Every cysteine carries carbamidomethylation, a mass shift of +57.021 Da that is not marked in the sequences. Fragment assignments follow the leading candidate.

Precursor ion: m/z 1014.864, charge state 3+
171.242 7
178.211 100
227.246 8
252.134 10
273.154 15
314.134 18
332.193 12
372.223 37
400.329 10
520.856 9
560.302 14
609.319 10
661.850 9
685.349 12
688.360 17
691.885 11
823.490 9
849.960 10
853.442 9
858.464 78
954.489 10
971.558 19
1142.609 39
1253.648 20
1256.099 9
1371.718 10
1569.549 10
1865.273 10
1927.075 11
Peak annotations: 332.193 is y3, 560.302 is y5, 688.360 is y6, 858.464 is y8, 1142.609 is y11, 1371.718 is y13, 273.154 is b3, 372.223 is b4, 685.349 is b7, 853.442 is b9, 954.489 is b10, 1253.648 is y12-NH3, 661.850 is b14-H2O++, 314.134 is int. PTD
Possible peptides:
#1 SGKVPTDPATISVSMVTTQGNIGLQLDNAK: 0.90
PTMs: none
Elemental formula: C129H220N36O46S
Matched intensity: 55%
Cleavages seen: 11 of 29
Taxon: Mycolicibacterium smegmatis
Precursor neutral mass: 3041.570 Da

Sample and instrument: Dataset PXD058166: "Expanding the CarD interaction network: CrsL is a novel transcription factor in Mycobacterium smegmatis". Species of origin: Mycolicibacterium smegmatis. For digestion, trypsin was used. Acquired on Orbitrap Fusion Lumos with HCD.